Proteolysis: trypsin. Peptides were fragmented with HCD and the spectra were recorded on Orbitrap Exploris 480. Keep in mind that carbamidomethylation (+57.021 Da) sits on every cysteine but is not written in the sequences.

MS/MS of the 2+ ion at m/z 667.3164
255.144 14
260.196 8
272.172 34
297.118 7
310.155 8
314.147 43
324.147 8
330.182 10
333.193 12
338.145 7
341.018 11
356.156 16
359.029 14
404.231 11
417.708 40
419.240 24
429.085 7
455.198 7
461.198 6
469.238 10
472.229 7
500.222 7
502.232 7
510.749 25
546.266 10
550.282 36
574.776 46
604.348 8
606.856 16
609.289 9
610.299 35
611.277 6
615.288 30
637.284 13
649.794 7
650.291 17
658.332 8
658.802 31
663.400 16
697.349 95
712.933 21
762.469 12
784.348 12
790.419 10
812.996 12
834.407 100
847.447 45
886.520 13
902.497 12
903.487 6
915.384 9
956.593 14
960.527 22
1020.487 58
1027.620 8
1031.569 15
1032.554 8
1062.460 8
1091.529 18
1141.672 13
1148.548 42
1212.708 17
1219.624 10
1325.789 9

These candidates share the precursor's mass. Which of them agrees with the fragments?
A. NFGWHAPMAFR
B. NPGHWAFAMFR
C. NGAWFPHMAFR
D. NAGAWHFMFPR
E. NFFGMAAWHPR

D, which is NAGAWHFMFPR. Looking at matched b and y ions, we get 1 for A, 1 for B, 3 for C, 19 for D and 3 for E.

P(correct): 0.99
What each peak is:
- y2-NH3, 255.144
- y2, 272.172
- b4-NH3, 297.118
- b4, 314.147
- internal-WH, 324.147
- y6++, 417.708
- y3, 419.240
- a5, 472.229
- b5, 500.222
- y7-NH3++, 502.232
- y7++, 510.749
- y8++, 546.266
- y4, 550.282
- y9++, 574.776
- a6, 609.289
- y10++, 610.299
- b6, 637.284
- parent-NH3++, 658.802
- y5, 697.349
- b7, 784.348
- y6, 834.407
- b8, 915.384
- y7, 1020.487
- b9, 1062.460
- y8, 1091.529
- y9, 1148.548